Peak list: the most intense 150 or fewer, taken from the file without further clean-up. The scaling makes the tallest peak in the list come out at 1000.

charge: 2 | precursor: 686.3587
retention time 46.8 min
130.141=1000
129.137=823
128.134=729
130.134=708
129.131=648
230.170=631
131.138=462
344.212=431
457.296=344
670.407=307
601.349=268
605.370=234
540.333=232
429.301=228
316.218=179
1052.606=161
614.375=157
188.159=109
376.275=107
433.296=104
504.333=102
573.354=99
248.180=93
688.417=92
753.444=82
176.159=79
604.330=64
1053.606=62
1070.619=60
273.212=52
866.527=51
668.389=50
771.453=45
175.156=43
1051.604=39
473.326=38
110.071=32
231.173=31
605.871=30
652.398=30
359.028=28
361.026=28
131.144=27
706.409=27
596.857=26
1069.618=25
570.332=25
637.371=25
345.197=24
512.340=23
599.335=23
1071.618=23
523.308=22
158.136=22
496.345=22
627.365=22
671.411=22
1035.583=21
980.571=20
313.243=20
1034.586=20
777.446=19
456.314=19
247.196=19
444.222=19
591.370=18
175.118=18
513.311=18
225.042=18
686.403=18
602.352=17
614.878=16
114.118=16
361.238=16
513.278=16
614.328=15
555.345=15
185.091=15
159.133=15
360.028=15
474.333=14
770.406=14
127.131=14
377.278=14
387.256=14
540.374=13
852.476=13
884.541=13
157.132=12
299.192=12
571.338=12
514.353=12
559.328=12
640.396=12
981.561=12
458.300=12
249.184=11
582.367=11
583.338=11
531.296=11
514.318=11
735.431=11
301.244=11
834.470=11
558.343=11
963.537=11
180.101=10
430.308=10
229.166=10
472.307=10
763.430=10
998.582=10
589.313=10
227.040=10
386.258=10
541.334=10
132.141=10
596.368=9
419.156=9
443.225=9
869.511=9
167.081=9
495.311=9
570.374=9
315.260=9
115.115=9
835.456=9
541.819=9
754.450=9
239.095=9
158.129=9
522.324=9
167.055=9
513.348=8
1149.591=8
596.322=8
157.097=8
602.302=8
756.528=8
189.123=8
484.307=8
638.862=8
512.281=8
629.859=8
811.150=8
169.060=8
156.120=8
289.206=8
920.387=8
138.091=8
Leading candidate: [+229.1629]-NLM[+15.9949]PS[+79.9663]AGK[+229.1629]
P(correct): 99%
Competing matches: nothing close
Modifications: a TMT 6/10/11-plex tag on the N-terminus, oxidation on M3, phosphorylation on S5 and a TMT 6/10/11-plex tag on K8
Elemental formula: C50[13C]8H101N12[15N]2O19PS
Explained intensity: 70%
Protein: Proliferation marker protein Ki-67 (MKI67, P46013)
Position in protein: 1287-1294
Taxon: Homo sapiens
Measured neutral mass: 1370.703 Da
Assigned peaks: 127.131 is reporter | 128.134 is reporter | 129.131 is reporter | 129.137 is reporter | 130.134 is reporter | 130.141 is reporter | 131.138 is reporter | 131.144 is reporter | 132.141 is reporter 13C | 230.170 is whole tag | 231.173 is whole tag 13C | 316.218 is a1 | 344.212 is b1 | 376.275 is y1 | 377.278 is y1 13C | 429.301 is a2 | 430.308 is a2 13C | 433.296 is y2 | 457.296 is b2 | 458.300 is b2 13C | 504.333 is y3 | 540.333 is b3-CH4SO | 541.334 is b3-CH4SO 13C | 573.354 is y4-H3PO4 | 604.330 is b3 | 637.371 is precursor-H3PO4++ | 670.407 is y5-H3PO4 | 671.411 is y5-H3PO4 13C | 770.406 is b5-H3PO4

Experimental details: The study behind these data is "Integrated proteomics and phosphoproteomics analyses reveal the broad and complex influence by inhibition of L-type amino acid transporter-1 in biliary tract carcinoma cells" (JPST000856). The origin of the sample is Homo sapiens. Conditions of this sample: strain: KKU-100; material: biliary tract cancer cells; extract: IMAC phosphopeptide enrichment. The proteins underwent trypsin digestion. The mass spectrometer used for acquisition was Q Exactive.